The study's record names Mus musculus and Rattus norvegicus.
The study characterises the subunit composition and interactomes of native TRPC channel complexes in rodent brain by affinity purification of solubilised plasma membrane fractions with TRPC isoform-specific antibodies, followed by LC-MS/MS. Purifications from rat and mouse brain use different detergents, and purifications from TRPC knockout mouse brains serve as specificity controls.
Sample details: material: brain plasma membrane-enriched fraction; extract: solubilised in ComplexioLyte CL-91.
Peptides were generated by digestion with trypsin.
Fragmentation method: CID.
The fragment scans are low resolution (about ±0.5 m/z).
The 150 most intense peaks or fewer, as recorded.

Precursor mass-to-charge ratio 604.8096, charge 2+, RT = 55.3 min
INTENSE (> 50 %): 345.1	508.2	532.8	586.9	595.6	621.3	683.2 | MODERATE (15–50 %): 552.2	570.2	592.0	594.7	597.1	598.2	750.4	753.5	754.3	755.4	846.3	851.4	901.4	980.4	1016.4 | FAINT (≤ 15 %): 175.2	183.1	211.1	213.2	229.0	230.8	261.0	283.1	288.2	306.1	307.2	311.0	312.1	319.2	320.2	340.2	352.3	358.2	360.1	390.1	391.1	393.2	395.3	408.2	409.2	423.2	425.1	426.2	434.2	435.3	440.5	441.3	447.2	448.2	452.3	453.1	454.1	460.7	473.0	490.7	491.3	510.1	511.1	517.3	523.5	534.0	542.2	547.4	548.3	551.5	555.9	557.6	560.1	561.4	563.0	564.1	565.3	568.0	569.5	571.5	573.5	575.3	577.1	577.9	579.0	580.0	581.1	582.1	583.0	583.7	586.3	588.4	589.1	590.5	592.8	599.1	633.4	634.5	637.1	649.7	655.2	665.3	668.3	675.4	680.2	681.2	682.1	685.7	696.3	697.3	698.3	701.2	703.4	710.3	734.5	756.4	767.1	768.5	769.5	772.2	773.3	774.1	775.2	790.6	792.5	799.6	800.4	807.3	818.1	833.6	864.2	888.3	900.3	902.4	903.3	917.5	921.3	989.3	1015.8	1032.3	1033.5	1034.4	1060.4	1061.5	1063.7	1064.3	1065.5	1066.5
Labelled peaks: y2 at 288.2 | y3 at 345.1 | y4 at 508.2 | y5 at 621.3 | y6 at 750.4 | y7 at 851.4 | y8 at 980.4 | b2 at 229.0 | b3 at 358.2 | b6 at 701.2 | b7 at 864.2 | b8 at 921.3 | b9 at 1034.4 | b2-H2O at 211.1 | b5-H2O at 570.2 | b6-H2O at 683.2 | b7-H2O at 846.3 | b8-H2O at 903.3 | b9-H2O at 1016.4 | precursor-H2O^2 at 595.6
Sequence: EVETEIYGLR (99%)
Modifications: none
Mass error: -3.2 ppm
Intensity explained: 39%
Backbone bonds with an ion: 8 of 9
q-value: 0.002
Source protein: Ribosomal oxygenase 2 (Riox2, Q8CFC1)
Organism: Rattus norvegicus
Observed mass: 1207.605 Da
Residues whose order the peaks leave open: E1-V2